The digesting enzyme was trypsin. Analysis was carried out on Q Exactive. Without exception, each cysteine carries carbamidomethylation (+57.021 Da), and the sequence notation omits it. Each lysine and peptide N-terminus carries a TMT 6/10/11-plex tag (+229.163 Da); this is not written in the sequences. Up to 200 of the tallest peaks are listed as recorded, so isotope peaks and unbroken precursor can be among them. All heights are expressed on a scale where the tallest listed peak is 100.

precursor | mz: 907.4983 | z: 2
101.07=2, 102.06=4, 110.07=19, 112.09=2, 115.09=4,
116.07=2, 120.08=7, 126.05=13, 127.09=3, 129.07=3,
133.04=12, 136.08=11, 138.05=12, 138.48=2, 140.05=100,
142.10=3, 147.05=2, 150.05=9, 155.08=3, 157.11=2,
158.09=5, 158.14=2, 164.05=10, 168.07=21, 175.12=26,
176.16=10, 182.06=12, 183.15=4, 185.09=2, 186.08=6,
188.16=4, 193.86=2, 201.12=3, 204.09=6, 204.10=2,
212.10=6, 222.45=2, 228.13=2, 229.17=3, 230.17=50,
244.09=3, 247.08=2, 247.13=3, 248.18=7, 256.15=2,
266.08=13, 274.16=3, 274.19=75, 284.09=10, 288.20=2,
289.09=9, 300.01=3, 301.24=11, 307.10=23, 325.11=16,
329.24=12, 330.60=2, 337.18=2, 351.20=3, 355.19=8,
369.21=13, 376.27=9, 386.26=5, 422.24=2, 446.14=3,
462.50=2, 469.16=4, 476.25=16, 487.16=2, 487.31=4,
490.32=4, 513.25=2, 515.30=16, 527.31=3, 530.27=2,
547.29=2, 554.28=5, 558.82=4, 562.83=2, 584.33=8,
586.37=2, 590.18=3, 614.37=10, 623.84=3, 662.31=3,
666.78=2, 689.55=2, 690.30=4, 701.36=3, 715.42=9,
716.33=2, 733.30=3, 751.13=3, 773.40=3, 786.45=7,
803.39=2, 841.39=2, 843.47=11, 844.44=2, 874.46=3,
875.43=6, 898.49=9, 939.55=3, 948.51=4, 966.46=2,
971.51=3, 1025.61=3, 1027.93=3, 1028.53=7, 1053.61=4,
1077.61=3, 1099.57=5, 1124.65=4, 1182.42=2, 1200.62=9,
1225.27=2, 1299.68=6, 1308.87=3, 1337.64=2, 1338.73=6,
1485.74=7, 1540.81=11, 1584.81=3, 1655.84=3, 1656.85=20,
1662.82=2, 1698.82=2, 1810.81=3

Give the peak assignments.
175.12  y1 +R
274.19  y2 +V
476.25  y4 +SD
874.46  y8
971.51  y9 +P
1028.53  y10 +G
1099.57  y11 +A
1200.62  y12 +T
1299.68  y13 +V
1485.74  y15 +GE
329.24  b1 +V
386.26  b2 +G
515.30  b3 +E
614.37  b4 +V
715.42  b5 +T
786.45  b6 +A
843.47  b7 +G
1053.61  b9 +PL
1124.65  b10 +A
1338.73  b12 +VD
1540.81  b14 +SD
157.11  y1-H2O
158.09  y1-NH3
301.24  a1
487.31  a3
586.37  a4
1025.61  a9
898.49  p-H2O++
102.06  imm. E
112.09  imm. R-NH3
230.17  cleaved tag

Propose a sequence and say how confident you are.
VGEVTAGPLAVDSDVR, probability 0.99

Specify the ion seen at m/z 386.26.
m/z 386.26 is assigned as b2, that is, the first 2 residues (VG), charge 1+.

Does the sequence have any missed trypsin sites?
None.